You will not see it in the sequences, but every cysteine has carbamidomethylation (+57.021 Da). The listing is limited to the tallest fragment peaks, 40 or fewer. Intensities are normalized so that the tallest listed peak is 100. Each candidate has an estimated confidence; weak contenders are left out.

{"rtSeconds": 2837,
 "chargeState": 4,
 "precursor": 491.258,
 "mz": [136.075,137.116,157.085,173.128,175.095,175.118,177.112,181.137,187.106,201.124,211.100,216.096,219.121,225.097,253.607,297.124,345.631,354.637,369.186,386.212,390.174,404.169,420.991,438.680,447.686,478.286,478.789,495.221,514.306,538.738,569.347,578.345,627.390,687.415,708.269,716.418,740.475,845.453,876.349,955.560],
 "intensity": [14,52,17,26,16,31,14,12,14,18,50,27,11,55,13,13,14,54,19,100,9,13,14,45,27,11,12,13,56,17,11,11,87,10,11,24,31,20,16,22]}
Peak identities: internal SL-28 173.128, y(1) 175.118, internal VS 187.106, internal SL 201.124, internal SQ 216.096, b(2) 225.097, b(5)^2+ 253.607, b(6)^2+ 297.124, b(7)-18^2+ 345.631, b(7)^2+ 354.637, y(3)-17 369.186, y(3) 386.212, b(8)^2+ 404.169, b(9)-18^2+ 438.680, b(9)^2+ 447.686, y(8)^2+ 478.286, y(8)^2+ M+1 478.789, b(10)-18^2+ 495.221, y(4) 514.306, b(11)-18^2+ 538.738, y(10)^2+ 578.345, y(5) 627.390, b(7) 708.269, y(6) 740.475, b(9)-18 876.349, y(8) 955.560
First choice: HSSHGSDVSLSQILKPNR, probability 99%
PTMs: none
Calculated mass: 1961.0079 Da
Matched intensity: 73%
Protein: A-kinase anchor protein 13 (AKAP13, Q12802)
Position in protein: 1484-1501
Observed mass: 1961.003 Da
Order not shown by the fragments: H1-S2, S3-G5, S11-Q12, P16-N17

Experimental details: The sample comes from Homo sapiens. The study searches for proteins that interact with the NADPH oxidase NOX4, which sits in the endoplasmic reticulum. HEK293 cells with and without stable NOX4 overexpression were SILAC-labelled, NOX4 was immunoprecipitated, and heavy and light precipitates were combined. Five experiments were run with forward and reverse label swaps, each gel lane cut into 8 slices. Enzyme used for proteolysis: trypsin. Dissociation method: HCD.